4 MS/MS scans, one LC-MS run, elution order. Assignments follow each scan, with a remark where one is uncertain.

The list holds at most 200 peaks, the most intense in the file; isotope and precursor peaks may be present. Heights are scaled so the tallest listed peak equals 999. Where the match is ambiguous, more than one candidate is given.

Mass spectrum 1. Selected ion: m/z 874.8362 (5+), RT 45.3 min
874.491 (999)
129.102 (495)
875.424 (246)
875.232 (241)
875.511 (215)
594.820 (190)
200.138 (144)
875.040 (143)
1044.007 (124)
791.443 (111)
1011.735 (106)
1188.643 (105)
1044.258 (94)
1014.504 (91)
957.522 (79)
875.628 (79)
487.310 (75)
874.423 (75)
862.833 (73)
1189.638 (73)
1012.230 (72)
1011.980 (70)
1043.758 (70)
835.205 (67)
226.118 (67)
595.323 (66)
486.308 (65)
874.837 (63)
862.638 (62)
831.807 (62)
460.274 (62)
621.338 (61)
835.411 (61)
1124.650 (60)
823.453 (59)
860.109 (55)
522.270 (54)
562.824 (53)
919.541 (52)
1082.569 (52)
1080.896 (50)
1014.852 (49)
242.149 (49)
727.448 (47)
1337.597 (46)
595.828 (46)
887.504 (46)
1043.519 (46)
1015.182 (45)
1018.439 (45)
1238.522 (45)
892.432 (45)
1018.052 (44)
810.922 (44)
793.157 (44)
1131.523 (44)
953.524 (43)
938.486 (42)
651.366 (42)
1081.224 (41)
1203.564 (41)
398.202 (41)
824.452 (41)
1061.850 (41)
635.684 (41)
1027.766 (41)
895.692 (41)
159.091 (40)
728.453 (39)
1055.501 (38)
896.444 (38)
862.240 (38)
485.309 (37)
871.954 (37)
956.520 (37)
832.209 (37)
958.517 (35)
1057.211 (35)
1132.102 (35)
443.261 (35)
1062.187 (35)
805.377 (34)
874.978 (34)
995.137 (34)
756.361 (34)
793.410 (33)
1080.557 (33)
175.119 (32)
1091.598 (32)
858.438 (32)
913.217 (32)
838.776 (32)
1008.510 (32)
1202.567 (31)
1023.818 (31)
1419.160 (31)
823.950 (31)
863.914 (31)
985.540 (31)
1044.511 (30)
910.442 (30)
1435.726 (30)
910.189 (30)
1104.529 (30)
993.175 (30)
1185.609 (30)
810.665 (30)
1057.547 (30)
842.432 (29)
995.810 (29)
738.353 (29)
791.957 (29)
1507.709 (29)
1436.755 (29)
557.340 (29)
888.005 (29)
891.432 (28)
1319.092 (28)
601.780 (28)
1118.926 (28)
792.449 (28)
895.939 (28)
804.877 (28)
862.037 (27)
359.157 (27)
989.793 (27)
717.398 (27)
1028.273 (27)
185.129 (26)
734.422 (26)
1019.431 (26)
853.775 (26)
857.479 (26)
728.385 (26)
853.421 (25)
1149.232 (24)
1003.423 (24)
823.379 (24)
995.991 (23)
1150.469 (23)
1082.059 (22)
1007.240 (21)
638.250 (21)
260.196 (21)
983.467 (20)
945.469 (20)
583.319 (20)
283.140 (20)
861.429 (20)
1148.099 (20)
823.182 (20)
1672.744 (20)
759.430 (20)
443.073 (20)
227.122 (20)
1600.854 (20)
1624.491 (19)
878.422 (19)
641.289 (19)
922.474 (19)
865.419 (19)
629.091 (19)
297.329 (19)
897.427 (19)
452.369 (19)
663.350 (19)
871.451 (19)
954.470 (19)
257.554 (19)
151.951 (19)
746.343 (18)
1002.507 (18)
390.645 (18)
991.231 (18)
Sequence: AKKDDTDDEIAKYDGKWEVEEMKESKLPGDKGLVLM[+15.9949]SR (confidence 0.90)
Chemical formula: C188H305N49O66S2
Protein: Calnexin (CANX, P27824)
Location: 88-125
Taxon: Homo sapiens
Observed mass: 4369.145 Da
Assigned peaks: 159.091 [imm(W)]; 175.119 [y1]; 200.138 [b2]; 359.157 [internal KDD]; 398.202 [internal PGDK]; 443.261 [b4]; 460.274 [y8++]; 522.270 [y4]; 557.340 [y5-CH4SO]; 562.824 [y11-CH4SO++]; 594.820 [y11++]; 595.323 [y11++ isotope]; 595.828 [y11++ 2nd isotope]; 601.780 [b11++]; 621.338 [y5]; 635.684 [y17+++]; 651.366 [y12++]; 717.398 [y6-NH3]; 727.448 [y7-CH4SO]; 728.453 [y7-CH4SO isotope]; 734.422 [y6]; 738.353 [b13-H2O++]; 756.361 [b7-H2O]; 791.443 [y7]; 792.449 [y7 isotope]; 804.877 [b14++]; 805.377 [b14++ isotope]; 823.453 [y15++]; 823.950 [y15++ isotope]; 824.452 [y15++ 2nd isotope]; 862.037 [precursor-CH4SO^5]; 862.240 [precursor-CH4SO^5 isotope]; 874.837 [precursor^5]; 875.040 [precursor^5 isotope]; 887.504 [y16++]; 888.005 [y16++ isotope]; 897.427 [b16++]; 919.541 [y8]; 1018.439 [b9]; 1023.818 [b26+++]; 1080.557 [y28+++]; 1080.896 [y28+++ isotope]; 1081.224 [y28+++ 2nd isotope]; 1082.059 [y19++]; 1082.569 [y19++ isotope]; 1091.598 [y10]; 1104.529 [b19++]; 1124.650 [y11-CH4SO]; 1131.523 [b10]; 1188.643 [y11]; 1189.638 [y11 isotope]; 1202.567 [b11]; 1203.564 [b11 isotope]; 1419.160 [b24-NH3++]

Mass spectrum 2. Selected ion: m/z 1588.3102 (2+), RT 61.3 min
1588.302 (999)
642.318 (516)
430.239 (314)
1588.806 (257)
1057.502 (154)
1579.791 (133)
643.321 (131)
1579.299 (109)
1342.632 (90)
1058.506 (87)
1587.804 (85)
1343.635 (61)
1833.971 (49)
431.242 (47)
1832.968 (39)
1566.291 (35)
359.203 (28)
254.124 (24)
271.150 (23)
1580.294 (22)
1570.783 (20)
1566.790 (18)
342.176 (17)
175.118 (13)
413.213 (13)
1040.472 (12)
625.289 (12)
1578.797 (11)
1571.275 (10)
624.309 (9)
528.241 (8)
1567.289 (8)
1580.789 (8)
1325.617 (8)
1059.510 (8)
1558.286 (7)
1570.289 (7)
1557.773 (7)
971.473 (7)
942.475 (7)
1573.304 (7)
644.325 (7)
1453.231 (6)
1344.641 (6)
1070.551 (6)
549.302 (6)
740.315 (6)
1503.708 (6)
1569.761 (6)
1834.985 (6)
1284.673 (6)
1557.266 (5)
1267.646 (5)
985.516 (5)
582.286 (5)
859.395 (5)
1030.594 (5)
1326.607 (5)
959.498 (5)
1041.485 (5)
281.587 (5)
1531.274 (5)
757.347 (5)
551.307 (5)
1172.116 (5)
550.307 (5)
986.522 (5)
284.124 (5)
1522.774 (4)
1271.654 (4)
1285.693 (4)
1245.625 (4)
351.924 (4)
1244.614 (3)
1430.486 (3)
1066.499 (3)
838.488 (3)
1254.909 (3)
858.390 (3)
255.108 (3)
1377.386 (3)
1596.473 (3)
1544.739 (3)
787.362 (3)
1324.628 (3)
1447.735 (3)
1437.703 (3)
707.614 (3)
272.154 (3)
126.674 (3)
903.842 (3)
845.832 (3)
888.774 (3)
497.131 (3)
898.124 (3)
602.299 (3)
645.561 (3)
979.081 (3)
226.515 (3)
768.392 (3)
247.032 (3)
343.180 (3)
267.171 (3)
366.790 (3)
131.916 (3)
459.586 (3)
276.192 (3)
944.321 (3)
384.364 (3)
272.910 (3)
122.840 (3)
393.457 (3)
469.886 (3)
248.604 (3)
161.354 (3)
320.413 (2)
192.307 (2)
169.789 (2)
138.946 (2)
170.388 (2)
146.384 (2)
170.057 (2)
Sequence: NRPTSISWDGLDSGKLYTLVLTDPDAPSR via the M+1 peak (confidence 0.90)
Chemical formula: C139H220N38O47
Protein: Phosphatidylethanolamine-binding protein 1 (PEBP1, P30086)
Location: 48-76
Taxon: Homo sapiens
Observed mass: 3174.606 Da (M+1 peak)
Assigned peaks: 175.118 [y1]; 254.124 [b2-NH3]; 271.150 [b2]; 272.154 [b2 isotope]; 284.124 [internal PDA]; 342.176 [y3-NH3]; 343.180 [y3-NH3 isotope]; 359.203 [y3]; 413.213 [y4-NH3]; 430.239 [y4]; 431.242 [y4 isotope]; 528.241 [y5-NH3]; 624.309 [y6-H2O]; 625.289 [y6-NH3]; 642.318 [y6]; 643.321 [y6 isotope]; 644.325 [y6 2nd isotope]; 740.315 [y7-NH3]; 757.347 [y7]; 858.390 [y8]; 859.395 [y8 isotope]; 942.475 [b8]; 971.473 [y9]; 1040.472 [b9-NH3]; 1041.485 [b9-NH3 isotope]; 1057.502 [b9]; 1058.506 [b9 isotope]; 1059.510 [b9 2nd isotope]; 1070.551 [y10]; 1244.614 [y23-H2O++]; 1267.646 [y12-NH3]; 1284.673 [y12]; 1324.628 [b12-H2O]; 1325.617 [b12-NH3]; 1342.632 [b12]; 1343.635 [b12 isotope]; 1344.641 [b12 2nd isotope]; 1447.735 [y13]; 1578.797 [precursor-H2O++]; 1579.299 [precursor-NH3++]; 1579.791 [precursor-NH3++ isotope]; 1580.294 [precursor-NH3++ 2nd isotope]; 1580.789 [precursor-NH3++ 3rd isotope]; 1587.804 [precursor++]; 1588.302 [precursor++ isotope]; 1588.806 [precursor++ 2nd isotope]; 1832.968 [y17]; 1833.971 [y17 isotope]; 1834.985 [y17 2nd isotope]

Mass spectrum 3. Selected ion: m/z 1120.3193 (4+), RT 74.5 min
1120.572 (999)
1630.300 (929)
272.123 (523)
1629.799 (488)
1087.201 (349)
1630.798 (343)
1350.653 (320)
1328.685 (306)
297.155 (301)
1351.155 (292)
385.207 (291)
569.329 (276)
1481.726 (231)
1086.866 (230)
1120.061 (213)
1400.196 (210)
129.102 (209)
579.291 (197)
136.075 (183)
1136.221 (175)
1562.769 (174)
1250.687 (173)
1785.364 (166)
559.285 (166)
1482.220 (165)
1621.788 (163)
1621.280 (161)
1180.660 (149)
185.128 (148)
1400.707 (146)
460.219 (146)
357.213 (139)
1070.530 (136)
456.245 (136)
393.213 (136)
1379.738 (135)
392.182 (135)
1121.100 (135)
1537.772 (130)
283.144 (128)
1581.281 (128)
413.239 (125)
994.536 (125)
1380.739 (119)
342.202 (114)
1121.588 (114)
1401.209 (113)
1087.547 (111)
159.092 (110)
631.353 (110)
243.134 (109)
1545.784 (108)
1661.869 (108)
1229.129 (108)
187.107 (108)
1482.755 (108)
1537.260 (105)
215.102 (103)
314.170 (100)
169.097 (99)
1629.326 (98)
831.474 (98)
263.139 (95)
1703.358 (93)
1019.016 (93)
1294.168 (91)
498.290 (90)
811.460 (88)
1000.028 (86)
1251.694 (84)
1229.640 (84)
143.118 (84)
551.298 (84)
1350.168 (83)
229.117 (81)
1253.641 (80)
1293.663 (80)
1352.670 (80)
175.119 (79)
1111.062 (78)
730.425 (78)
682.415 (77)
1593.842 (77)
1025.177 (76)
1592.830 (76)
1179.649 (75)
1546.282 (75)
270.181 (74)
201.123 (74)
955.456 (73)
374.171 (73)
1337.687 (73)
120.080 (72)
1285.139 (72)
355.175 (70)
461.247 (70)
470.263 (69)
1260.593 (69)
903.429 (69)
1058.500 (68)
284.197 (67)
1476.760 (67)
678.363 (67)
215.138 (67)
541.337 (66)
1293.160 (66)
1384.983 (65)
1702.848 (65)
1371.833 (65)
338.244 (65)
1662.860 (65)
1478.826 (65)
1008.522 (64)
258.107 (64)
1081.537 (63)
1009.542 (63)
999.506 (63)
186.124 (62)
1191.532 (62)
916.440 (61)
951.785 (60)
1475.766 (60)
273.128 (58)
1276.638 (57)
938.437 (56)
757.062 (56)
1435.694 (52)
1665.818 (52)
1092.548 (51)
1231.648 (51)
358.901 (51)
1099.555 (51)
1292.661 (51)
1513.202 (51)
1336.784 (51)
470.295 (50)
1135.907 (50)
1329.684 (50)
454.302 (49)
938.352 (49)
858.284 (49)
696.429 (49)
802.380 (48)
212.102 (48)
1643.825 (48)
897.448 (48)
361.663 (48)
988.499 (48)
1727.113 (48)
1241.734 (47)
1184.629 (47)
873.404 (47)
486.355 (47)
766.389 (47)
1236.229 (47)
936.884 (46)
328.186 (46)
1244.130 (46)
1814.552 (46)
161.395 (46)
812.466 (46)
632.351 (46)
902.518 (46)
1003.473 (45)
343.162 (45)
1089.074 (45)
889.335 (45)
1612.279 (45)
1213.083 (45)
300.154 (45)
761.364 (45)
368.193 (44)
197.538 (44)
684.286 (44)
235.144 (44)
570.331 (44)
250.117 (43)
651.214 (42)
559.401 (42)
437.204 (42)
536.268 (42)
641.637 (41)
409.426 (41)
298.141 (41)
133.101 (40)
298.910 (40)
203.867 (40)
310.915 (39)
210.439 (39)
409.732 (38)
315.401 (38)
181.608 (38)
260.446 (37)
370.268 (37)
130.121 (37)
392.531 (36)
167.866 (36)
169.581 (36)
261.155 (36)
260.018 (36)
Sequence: DVGILALEVYFPAQYVDQTDLEKYN[+0.9840]NVEAGKYTVGLGQTR (confidence 0.65); else DVGILALEVYFPAQYVDQTDLEKYNN[+0.9840]VEAGKYTVGLGQTR (confidence 0.25); else DVGILALEVYFPAQYVDQ[+0.9840]TDLEKYNNVEAGKYTVGLGQTR (confidence 0.10)
The site of the modification is ambiguous.
Protein: Hydroxymethylglutaryl-CoA synthase, mitochondrial (HMGCS2, P54868)
Location: 53-92
Taxon: Homo sapiens
Observed mass: 4477.248 Da
Assigned peaks (top candidate): 120.080 [imm(F)]; 136.075 [imm(Y)]; 169.097 [internal PA]; 175.119 [y1]; 185.128 [internal LA]; 186.124 [internal GK]; 187.107 [a2]; 201.123 [internal TV]; 215.102 [b2]; 215.138 [internal LE-CO]; 229.117 [internal EV]; 235.144 [internal VY-CO]; 243.134 [internal LE]; 258.107 [internal EAG]; 263.139 [internal VY]; 270.181 [internal VGI]; 272.123 [b3]; 273.128 [b3 isotope]; 284.197 [internal GIL]; 297.155 [internal PAQ]; 300.154 [internal VEA]; 314.170 [internal ALE]; 342.202 [internal LEV]; 343.162 [internal VDQ]; 357.213 [a4]; 374.171 [internal EVY-H2O]; 385.207 [b4]; 392.182 [internal EVY]; 393.213 [internal KYT]; 413.239 [internal ALEV]; 460.219 [internal PAQY]; 461.247 [y4]; 470.295 [a5]; 498.290 [b5]; 541.337 [a6]; 559.285 [internal PAQYV]; 569.329 [b6]; 570.331 [b6 isotope]; 631.353 [y6]; 632.351 [y6 isotope]; 682.415 [b7]; 730.425 [y7]; 811.460 [b8]; 812.466 [b8 isotope]; 831.474 [y8]; 994.536 [y9]; 1000.028 [y18++]; 1086.866 [y29+++]; 1087.201 [y29+++ isotope]; 1135.907 [y30+++]; 1179.649 [y11]; 1229.129 [y22++]; 1229.640 [y22++ isotope]; 1250.687 [y12]; 1251.694 [y12 isotope]; 1350.653 [y24++]; 1351.155 [y24++ isotope]; 1379.738 [y13]; 1380.739 [y13 isotope]; 1400.196 [y25++]; 1400.707 [y25++ isotope]; 1401.209 [y25++ 2nd isotope]; 1478.826 [y14]; 1481.726 [y26++]; 1482.220 [y26++ isotope]; 1537.260 [y27-NH3++]; 1537.772 [y27-NH3++ isotope]; 1545.784 [y27++]; 1546.282 [y27++ isotope]; 1581.281 [y28++]; 1592.830 [y15]; 1593.842 [y15 isotope]; 1621.280 [y29-NH3++]; 1621.788 [y29-NH3++ isotope]; 1629.799 [y29++]; 1630.300 [y29++ isotope]; 1630.798 [y29++ 2nd isotope]; 1661.869 [b15-H2O]; 1662.860 [b15-H2O isotope]

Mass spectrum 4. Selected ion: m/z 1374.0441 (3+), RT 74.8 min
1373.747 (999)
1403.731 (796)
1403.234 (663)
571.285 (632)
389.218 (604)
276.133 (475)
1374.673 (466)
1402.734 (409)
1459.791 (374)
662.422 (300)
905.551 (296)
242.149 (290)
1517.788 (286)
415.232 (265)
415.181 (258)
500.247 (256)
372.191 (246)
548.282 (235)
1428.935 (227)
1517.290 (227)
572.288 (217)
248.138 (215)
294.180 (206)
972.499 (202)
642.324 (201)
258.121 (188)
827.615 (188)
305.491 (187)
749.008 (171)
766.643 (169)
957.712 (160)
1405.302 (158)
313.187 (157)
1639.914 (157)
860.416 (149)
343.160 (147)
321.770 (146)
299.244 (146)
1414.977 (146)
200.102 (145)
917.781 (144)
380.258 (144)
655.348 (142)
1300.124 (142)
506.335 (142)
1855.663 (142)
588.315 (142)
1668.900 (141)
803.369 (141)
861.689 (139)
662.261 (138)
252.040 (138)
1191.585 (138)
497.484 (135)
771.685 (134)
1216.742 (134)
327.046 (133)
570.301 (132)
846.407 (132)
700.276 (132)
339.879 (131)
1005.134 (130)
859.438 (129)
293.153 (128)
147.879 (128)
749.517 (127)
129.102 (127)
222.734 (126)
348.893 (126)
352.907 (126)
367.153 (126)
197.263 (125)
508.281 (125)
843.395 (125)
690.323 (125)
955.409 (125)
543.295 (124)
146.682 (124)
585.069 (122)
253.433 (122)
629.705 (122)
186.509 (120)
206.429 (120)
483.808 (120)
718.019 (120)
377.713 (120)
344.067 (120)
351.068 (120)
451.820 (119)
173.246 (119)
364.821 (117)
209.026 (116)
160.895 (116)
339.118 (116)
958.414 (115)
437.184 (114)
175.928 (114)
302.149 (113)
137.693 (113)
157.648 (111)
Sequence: QFLQAAEAIDDIPFGITSNSDVFSKYQLDKDGVVLFK via the M+1 peak (confidence 0.90)
Chemical formula: C189H288N44O59
Protein: Protein disulfide-isomerase (P4HB, P07237)
Location: 171-207
Taxon: Homo sapiens
Observed mass: 4119.110 Da (M+1 peak)
Assigned peaks: 129.102 [y1-H2O]; 248.138 [a2]; 258.121 [b2-H2O]; 276.133 [b2]; 294.180 [y2]; 302.149 [internal PFG]; 313.187 [internal LQA]; 343.160 [internal AAEA]; 372.191 [b3-NH3]; 389.218 [b3]; 415.181 [internal AIDD]; 415.232 [internal IPFG]; 500.247 [b4-NH3]; 506.335 [y4]; 570.301 [b5-H2O]; 571.285 [b5-NH3]; 572.288 [b5-NH3 isotope]; 588.315 [b5]; 642.324 [b6-NH3]; 662.422 [y6]; 859.438 [b8]; 905.551 [y8]; 972.499 [b9]; 1402.734 [y25++]; 1403.234 [y25++ isotope]; 1403.731 [y25++ 2nd isotope]; 1639.914 [y14]

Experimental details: The sample was sourced from Homo sapiens. Digest: trypsin. Peptide fragmentation: HCD.